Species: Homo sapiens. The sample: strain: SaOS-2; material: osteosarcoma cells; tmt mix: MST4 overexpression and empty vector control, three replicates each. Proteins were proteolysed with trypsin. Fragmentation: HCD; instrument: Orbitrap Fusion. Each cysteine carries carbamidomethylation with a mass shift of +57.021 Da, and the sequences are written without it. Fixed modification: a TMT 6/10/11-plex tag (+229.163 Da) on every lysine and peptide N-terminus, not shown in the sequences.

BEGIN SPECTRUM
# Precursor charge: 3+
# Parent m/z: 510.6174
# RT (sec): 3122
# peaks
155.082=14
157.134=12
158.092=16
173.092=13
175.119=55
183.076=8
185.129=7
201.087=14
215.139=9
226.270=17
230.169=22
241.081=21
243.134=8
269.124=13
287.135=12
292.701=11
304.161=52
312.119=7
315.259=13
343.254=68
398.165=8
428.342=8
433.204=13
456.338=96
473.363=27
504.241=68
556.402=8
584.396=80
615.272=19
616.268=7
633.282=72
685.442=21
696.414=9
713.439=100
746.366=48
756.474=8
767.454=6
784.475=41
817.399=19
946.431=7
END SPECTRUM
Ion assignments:
ion	m/z
y1 +R	175.119
y2 +E	304.161
y3 +E	433.204
y4 +A	504.241
y5 +E	633.282
y6 +L	746.366
y7 +A	817.399
b1 +L	343.254
b2 +L	456.338
b3 +Q	584.396
b4 +E	713.439
b5 +A	784.475
y1-NH3	158.092
y2-NH3	287.135
y5-H2O	615.272
b4-NH3	696.414
b5-NH3	767.454
a1	315.259
a2	428.342
a3	556.402
a4	685.442
AL-CO internal	157.134
EA-CO internal	173.092
EA-H2O internal	183.076
AL internal	185.129
EA internal	201.087
LE-CO internal	215.139
LE internal	243.134
cleaved tag	230.169
Peptide: LLQEALEAEER
Chance of being right: 99%
Modified residues: only the fixed ones | Matched intensity: 87% | Backbone bonds with an ion: 10 of 10 | Protein: PDZ and LIM domain protein 2 (PDLIM2, Q96JY6) | Protein's organism: Homo sapiens